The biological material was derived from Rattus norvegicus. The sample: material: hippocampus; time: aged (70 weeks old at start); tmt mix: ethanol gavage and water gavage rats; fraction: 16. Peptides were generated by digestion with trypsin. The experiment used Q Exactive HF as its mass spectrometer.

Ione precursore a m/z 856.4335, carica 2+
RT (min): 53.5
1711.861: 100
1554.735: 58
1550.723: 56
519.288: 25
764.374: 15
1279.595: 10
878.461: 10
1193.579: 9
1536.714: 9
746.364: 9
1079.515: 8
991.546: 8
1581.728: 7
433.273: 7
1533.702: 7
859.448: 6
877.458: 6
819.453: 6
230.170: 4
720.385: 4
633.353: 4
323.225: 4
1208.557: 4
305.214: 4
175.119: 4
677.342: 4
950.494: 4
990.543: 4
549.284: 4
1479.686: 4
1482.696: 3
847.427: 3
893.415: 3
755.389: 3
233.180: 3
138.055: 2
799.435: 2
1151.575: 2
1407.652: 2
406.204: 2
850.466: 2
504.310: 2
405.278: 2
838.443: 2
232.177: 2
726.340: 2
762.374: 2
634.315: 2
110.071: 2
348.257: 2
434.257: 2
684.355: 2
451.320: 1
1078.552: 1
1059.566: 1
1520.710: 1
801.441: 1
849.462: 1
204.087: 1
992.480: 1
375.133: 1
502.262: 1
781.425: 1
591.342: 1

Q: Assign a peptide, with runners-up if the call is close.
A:
1) [TMTpro]-QAESVMQDLGSSR, probability 99%

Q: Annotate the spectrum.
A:
precursor 1711.861
y5 519.288
y12 1279.595
b8 1193.579
y10 1079.515
b1 433.273
b5 819.453
b4 720.385
b3 633.353
y11 1208.557
whole tag 305.214
y1 175.119
b6 950.494
precursor-H2O²⁺ 847.427
y8 893.415
y4 406.204
b2 504.310
a1 405.278
y7 762.374
y6 634.315
b7 1078.552
b12-NH3 1520.710
b5-H2O 801.441
y9 992.480
internal MQD 375.133
y5-NH3 502.262

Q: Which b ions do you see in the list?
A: b1, b2, b3, b4, b5, b6, b7 and b8.

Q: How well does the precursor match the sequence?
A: The error is -0.4 ppm, given a calculated m/z of 856.4338.

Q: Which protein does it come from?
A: E3 ubiquitin-protein ligase TRIP12 (Trip12, F1LP64), residues 1634 to 1646.